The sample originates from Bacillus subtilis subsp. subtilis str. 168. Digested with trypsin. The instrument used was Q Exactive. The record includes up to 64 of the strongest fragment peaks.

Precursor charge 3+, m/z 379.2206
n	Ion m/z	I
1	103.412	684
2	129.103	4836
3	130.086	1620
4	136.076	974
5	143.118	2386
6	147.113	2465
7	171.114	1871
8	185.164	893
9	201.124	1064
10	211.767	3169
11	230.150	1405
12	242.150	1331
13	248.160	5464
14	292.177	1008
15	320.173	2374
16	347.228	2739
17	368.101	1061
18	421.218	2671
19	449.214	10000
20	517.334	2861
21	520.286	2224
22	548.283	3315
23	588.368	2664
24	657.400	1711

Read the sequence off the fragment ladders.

The precursor at m/z 379.2206 with charge 3+ has a neutral mass of 1134.640 Da.

With water plus a proton (19.018) as the starting point, the y ladder from the C-terminus reads:
y1 147.113: +128.095 = K
y2 248.160: +101.047 = T
y3 347.228: +99.068 = V
y5 517.334: +170.106 = tentatively A + V, or G + L/I, order unknown
y6 588.368: +71.034 = A
The last y ion falls 547.28 short of MH+, which corresponds to an unassigned stretch

b series | from N-terminus | start H+ (1.007):
b2 320.173: +319.166 = tentatively R + Y, order unknown
b3 449.214: +129.041 = E
b4 548.283: +99.069 = V

Partial sequence: <319.166>EVA<170.106>VTK.

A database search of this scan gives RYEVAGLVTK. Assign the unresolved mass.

319.166 Da is RY, whose residues add up to 319.164.
170.106 Da is GL, whose residues add up to 170.106.
The whole peptide comes to 1134.640 Da, against 1134.640 measured.

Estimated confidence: 0.99
Fragment assignments: b3 449.214; y2 248.160; y1-H2O 129.103; b4 548.283; y5 517.334; y3 347.228; a3 421.218; y6 588.368; y1 147.113; internal-VA-CO 143.118; b2 320.173; a4 520.286; internal-VA 171.114; y1-NH3 130.086; y2-H2O 230.150; internal-AGL 242.150; internal-VT 201.124; a2 292.177; imm. Y 136.076